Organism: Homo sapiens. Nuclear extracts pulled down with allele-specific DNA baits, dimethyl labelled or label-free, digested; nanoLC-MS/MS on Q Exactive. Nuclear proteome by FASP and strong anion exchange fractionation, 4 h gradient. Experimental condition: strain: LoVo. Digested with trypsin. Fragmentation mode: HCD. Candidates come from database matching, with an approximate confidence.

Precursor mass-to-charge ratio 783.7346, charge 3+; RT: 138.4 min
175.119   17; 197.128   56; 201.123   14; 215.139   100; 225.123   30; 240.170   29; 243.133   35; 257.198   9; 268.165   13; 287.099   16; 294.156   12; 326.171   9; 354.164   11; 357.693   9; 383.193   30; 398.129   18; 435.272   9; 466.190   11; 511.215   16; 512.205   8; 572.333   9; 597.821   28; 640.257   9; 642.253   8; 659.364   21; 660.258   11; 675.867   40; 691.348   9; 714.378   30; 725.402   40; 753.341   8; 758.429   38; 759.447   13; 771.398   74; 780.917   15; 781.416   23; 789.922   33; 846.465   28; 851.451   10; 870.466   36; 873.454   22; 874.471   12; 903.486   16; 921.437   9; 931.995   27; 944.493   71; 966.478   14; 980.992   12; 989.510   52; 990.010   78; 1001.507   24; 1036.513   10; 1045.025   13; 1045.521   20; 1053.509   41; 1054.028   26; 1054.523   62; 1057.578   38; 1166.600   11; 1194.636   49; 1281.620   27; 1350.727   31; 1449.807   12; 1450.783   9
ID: ELEN(deam)GNLEVGVHIADVSHFIR (99%)
PTMs: deamidation on N4
Molecular formula: C103H161N29O34
Theoretical neutral mass: 2348.1761 Da
Mass error: +2.5 ppm
Share of listed intensity explained: 65%
Bonds covered: 17 of 20
Protein: Exosome complex exonuclease RRP44 (DIS3, Q9Y2L1)
Organism: Homo sapiens
Ion assignments: a2 at 215.139, y18 2+ iso1 at 990.010, y8 at 944.493, y19 2+ iso1 at 1054.523, y18 2+ at 989.510, y10 at 1194.636, y12 2+ at 675.867, y13 2+ at 725.402, y6 at 758.429, y9 at 1057.578, b2 at 243.133, y14 2+ at 789.922, y12 at 1350.727, b2-H2O at 225.123, y10 2+ at 597.821, y15 2+ at 846.465, y17 2+ at 931.995, y19 2+ at 1054.028, y14-NH3 2+ at 781.416, y7 at 873.454, y5 at 659.364, y19-NH3 2+ at 1045.521, y1 at 175.119, int(N(deam)GN) at 287.099, y16 2+ at 903.486, y14-H2O 2+ at 780.917, y19-H2O 2+ at 1045.025, y18-NH3 2+ at 980.992, y13 at 1449.807, int(GVH) at 294.156, b3-H2O at 354.164, y4 at 572.333, b6-H2O at 640.257, y3 at 435.272, b7-H2O at 753.341